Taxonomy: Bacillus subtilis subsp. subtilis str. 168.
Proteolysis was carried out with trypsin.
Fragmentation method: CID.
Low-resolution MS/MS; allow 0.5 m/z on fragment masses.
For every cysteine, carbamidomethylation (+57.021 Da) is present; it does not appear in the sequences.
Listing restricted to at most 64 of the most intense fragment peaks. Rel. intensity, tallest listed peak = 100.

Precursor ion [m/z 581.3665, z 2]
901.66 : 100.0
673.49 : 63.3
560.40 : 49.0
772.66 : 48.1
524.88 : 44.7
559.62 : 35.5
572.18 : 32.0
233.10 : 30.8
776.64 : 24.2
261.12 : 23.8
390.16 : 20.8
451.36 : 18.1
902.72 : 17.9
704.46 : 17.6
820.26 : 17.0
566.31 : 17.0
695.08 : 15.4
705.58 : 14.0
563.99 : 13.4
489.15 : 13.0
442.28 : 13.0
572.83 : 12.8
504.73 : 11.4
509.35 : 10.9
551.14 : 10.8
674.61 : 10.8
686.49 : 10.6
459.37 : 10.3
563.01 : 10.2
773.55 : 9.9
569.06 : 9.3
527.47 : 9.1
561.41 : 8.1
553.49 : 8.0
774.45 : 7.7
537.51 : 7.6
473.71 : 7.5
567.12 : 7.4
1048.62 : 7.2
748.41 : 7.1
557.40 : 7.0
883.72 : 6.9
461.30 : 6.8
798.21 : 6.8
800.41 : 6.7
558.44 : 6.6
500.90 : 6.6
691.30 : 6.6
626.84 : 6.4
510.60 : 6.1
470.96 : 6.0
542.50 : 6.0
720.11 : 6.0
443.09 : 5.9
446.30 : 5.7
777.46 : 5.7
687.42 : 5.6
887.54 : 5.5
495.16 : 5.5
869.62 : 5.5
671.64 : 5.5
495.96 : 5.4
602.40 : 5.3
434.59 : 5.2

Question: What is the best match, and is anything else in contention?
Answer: LFEVITALKK
Match probability: 99%

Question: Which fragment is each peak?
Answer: y4 (459.37), y5 (560.40), y6 (673.49), y7 (772.66), y8 (901.66), y8²⁺ (451.36), y9 (1048.62), y9²⁺ (524.88), b2 (261.12), b3 (390.16), b4 (489.15), b5 (602.40), b8 (887.54), y5-H2O (542.50), y8-H2O (883.72), b8-H2O (869.62), a2 (233.10), a4 (461.30), y4-NH3 or y8-H2O²⁺ (442.28), parent-H2O²⁺ (572.18), y5+i (561.41), y6+i (674.61), y7+i (773.55), y8+i (902.72)

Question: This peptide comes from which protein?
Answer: Ribose import ATP-binding protein RbsA (rbsA, P36947), residues 178 to 187.